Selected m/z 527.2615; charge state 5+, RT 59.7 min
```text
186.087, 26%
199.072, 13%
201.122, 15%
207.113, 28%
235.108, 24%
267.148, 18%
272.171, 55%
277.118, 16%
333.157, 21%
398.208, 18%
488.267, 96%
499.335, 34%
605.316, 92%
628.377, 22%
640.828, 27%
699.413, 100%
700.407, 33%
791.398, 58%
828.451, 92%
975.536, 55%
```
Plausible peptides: {"GGESIFGQLYGDQASFFEAEKVPR": 0.90}
PTMs: none; Precursor mass error: +4.0 ppm; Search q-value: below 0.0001; Taxon: Homo sapiens
Ions assigned:
699.413,y6
488.267,y8++
828.451,y7
605.316,y10++
272.171,y2
499.335,y4
207.113,internal SF-CO
640.828,y11++
186.087,internal GQ
235.108,internal SF
628.377,y5
333.157,internal FGQ
277.118,internal FE
201.122,internal SI

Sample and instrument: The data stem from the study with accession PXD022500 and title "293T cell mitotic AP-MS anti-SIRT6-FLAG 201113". The biological source of the sample is Homo sapiens. Digestion: trypsin. Recorded with HCD fragmentation (instrument: Q Exactive HF).